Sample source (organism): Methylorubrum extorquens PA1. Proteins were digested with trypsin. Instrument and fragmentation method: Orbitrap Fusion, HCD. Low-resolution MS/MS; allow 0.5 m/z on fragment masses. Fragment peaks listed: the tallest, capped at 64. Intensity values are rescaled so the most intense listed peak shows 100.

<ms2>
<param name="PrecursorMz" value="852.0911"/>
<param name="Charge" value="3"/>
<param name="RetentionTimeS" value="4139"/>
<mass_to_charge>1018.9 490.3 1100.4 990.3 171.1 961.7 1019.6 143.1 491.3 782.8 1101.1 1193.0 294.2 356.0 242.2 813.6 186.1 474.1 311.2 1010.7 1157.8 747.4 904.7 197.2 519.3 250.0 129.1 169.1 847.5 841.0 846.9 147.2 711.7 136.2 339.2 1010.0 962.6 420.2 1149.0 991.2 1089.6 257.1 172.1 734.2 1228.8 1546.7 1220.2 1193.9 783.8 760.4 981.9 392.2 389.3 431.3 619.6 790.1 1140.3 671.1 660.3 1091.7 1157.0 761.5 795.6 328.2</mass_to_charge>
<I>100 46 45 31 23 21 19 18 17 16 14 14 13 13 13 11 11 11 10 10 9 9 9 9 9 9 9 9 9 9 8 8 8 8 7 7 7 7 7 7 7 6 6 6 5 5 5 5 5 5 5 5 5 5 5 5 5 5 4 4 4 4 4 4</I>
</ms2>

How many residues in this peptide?
Residues: 25.

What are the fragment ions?
* 147.2 = y1 +K
* 294.2 = y2 +F
* 197.2 = y3++ +V
* 490.3 = y4 +P
* 1089.6 = y10
* 711.7 = y13++ +NAF
* 782.8 = y15++ +AA
* 904.7 = y17++ +DE
* 961.7 = y18++ +N
* 990.3 = y19++ +G
* 1018.9 = y20++ +G
* 1100.4 = y21++ +Y
* 1157.0 = y22++ +N
* 1193.0 = y23++ +A
* 171.1 = b2 +VA
* 242.2 = b3 +A
* 519.3 = b5 +NY
* 747.4 = b8 +GGN
* 129.1 = y1-H2O
* 339.2 = b4-NH3
* 143.1 = a2
* 328.2 = a4
* 136.2 = Y immonium

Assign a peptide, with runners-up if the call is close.
VAANYGGNDEAANAFKAETGIPVFK (prob. 0.99)

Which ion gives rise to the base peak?
The peak at m/z 1018.9 is assigned to y20++, which represents the last 20 residues (GGNDEAANAFKAETGIPVFK), charge 2+.